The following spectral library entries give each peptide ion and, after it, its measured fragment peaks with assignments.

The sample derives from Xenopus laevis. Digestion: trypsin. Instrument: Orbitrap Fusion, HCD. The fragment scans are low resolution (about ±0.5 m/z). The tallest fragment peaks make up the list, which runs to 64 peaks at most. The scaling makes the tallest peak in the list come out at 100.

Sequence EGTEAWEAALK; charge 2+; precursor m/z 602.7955
129.13 100 y1-H2O
130.12 52
136.16 61
147.12 47 y1
159.12 50 Imm-W
187.07 39 b2
201.06 27
242.24 28 y2-H2O
244.16 40
258.22 28
260.12 30 a3 or y2
270.09 25 b3-H2O
341.25 72
342.16 20
344.20 21
357.36 29
381.14 34
399.16 30 b4-H2O
402.22 33 y4
419.41 26
432.26 22
451.70 24
457.99 23
489.07 20
531.30 31 y5
532.20 23
553.31 23
580.35 41
588.72 23
593.76 38 parent-H2O++
651.32 22
655.08 49
679.22 28
717.37 83 y6
718.39 36 y6 isotope
770.11 21
788.34 86 y7
789.34 32 y7 isotope
798.77 27
801.61 19
805.44 18
806.41 19
818.57 21
864.41 19
865.46 31
901.35 11
914.34 14
917.48 30 y8
918.50 17 y8 isotope
972.41 12
979.51 13
1008.34 10
1018.47 17 y9
1058.68 9
1075.60 10 y10
1077.69 7
1091.64 8
1106.54 4
1107.43 5
1147.14 4
1174.63 5
1189.63 5
1194.46 4
1216.19 4
Certainty: 99%